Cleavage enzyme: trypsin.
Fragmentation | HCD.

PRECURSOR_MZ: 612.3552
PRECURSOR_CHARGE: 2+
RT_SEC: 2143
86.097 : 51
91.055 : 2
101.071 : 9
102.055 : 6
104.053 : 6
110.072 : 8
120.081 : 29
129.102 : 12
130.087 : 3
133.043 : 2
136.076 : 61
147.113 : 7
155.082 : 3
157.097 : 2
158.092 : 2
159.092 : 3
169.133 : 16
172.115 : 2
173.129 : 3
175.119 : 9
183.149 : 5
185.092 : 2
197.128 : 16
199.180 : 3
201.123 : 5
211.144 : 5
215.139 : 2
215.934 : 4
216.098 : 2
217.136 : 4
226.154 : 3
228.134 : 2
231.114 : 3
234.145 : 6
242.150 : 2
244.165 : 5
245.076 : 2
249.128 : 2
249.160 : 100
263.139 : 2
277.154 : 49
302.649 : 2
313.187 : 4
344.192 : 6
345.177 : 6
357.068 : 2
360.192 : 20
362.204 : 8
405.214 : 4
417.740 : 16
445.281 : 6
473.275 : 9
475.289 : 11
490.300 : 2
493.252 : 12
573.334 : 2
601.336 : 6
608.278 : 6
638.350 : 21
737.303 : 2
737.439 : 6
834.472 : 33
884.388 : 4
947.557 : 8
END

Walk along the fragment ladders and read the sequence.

The 2+ precursor at m/z 612.3552 corresponds to a neutral mass of 1222.696 Da.

y ladder, starting at 19.018 for water plus a proton, read from the C-terminus:
y1 147.113: +128.095 = K
y2 234.145: +87.032 = S
y3 362.204: +128.059 = Q
y4 475.289: +113.085 = L/I
y5 638.350: +163.061 = Y
y7 834.472: +196.122 = perhaps P + V (order unknown)
y8 947.557: +113.085 = L/I
Remaining mass between the last y ion and MH+: 276.15 = perhaps L/I + Y (order unknown)

That gives [276.15 Da]L[196.122 Da]YLQSK; these steps do not settle the rest. L stands for leucine or isoleucine, which have the same mass.

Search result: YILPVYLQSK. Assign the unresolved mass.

276.15 = YI (calculated 276.147)
196.122 = PV (calculated 196.121)
The peptide's calculated mass is 1222.696 Da.

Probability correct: 0.99
Marked peaks: {"147.113": "y1", "234.145": "y2", "362.204": "y3", "475.289": "y4", "638.350": "y5", "834.472": "y7", "417.740": "y7²⁺", "947.557": "y8", "277.154": "b2", "129.102": "y1-H2O", "130.087": "y1-NH3", "344.192": "y3-H2O", "345.177": "y3-NH3", "249.160": "a2", "169.133": "int. PV-CO", "183.149": "int. LP-CO", "197.128": "int. PV", "211.144": "int. LP", "216.098": "int. QS", "242.150": "int. LQ", "263.139": "int. VY", "360.192": "int. PVY", "405.214": "int. YLQ", "473.275": "int. LPVY", "601.336": "int. PVYLQ", "86.097": "imm. L/I", "101.071": "imm. Q", "136.076": "imm. Y"}